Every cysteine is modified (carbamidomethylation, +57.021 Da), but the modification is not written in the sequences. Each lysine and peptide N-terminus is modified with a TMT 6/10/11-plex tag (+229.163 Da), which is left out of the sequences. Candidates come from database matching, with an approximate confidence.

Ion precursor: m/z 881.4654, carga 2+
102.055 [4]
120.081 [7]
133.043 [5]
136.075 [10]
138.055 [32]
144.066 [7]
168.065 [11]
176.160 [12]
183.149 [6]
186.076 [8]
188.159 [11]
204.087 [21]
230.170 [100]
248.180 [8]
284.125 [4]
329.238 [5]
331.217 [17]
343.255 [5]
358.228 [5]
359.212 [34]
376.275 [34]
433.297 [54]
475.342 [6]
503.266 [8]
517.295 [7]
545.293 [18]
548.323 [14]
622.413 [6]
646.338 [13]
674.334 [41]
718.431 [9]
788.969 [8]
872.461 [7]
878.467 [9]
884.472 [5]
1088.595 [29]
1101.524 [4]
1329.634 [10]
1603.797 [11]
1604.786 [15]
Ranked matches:
1. EWEPICGIDGK (0.99)
Molecular formula: C73[13C]8H126N16[15N]2O23S
Theoretical neutral mass: 1760.9173 Da
Bonds covered: 9 of 10
From protein: Double-headed protease inhibitor, submandibular gland (A0A3Q2H485)
Protein positions: 18-28
Precursor neutral mass: 1760.916 Da
Marked peaks:
* 102.055 = immonium E
* 133.043 = immonium C(cam)
* 230.170 = whole tag
* 331.217 = a1
* 359.212 = b1
* 376.275 = y1
* 433.297 = y2
* 517.295 = a2
* 545.293 = b2
* 548.323 = y3
* 646.338 = a3
* 674.334 = b3
* 718.431 = y5
* 872.461 = prec-H2O++
* 878.467 = y6
* 884.472 = b5
* 1088.595 = y8
* 1101.524 = b7
* 1329.634 = b9

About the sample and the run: Organism: Equus caballus. Conditions of this sample: material: saliva; mixed conditions: acute abdominal disease and healthy horses with pooled internal standard. Digestion: trypsin. Data acquired on Q Exactive Plus.